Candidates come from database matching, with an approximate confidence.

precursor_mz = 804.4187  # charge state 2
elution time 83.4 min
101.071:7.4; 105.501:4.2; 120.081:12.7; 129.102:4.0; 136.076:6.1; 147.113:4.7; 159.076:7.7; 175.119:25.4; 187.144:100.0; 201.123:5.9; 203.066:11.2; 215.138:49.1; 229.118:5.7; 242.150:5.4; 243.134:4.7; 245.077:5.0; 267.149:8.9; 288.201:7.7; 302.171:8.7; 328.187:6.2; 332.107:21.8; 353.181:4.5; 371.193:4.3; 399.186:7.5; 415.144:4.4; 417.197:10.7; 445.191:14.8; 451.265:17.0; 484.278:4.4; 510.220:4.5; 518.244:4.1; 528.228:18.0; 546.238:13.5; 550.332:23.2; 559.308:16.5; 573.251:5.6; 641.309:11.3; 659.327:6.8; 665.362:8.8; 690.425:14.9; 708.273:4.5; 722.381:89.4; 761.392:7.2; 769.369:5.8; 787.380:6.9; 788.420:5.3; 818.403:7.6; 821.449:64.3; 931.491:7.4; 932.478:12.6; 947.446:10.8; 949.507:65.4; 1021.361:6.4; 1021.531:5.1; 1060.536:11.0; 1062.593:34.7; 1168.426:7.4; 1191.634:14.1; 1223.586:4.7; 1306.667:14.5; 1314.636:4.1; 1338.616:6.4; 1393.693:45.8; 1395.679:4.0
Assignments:
- imm(Q), 101.071
- imm(Y), 136.076
- y1, 175.119
- a2, 187.144
- LS internal, 201.123
- SD internal, 203.066
- b2, 215.138
- LQ internal, 242.150
- EL internal, 243.134
- DE internal, 245.077
- y2, 288.201
- b3, 302.171
- SDE internal, 332.107
- ELQ-H2O internal, 353.181
- ELQ internal, 371.193
- b4-H2O, 399.186
- b4, 417.197
- LSDE internal, 445.191
- y3, 451.265
- a5, 518.244
- b5-H2O, 528.228
- b5, 546.238
- y4, 550.332
- b6-H2O, 641.309
- b6, 659.327
- y5, 665.362
- y6, 722.381
- b7-H2O, 769.369
- b7, 787.380
- y7, 821.449
- y8-H2O, 931.491
- y8-NH3, 932.478
- y8, 949.507
- y9, 1062.593
- y10, 1191.634
- y11, 1306.667
- y12, 1393.693
Suggested sequence: TLSDELQVGDVYLR (99%)
Modifications: none; Error: +1.6 ppm; Share of listed intensity explained: 80%; Neutral mass: 1606.823 Da

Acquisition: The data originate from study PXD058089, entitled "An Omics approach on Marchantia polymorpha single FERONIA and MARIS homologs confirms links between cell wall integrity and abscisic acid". Organism: Marchantia polymorpha. Sample details: run type: fraction series; material: thallus with rhizoids; pooled conditions: Tak-1, Tak-2, Mpfer-1, Mpmri-1; extract: strong cation exchange fractionation; fraction: SCX fraction 6. The protease used was trypsin. The fragmentation method was HCD, and the measurements were made on Q Exactive Plus.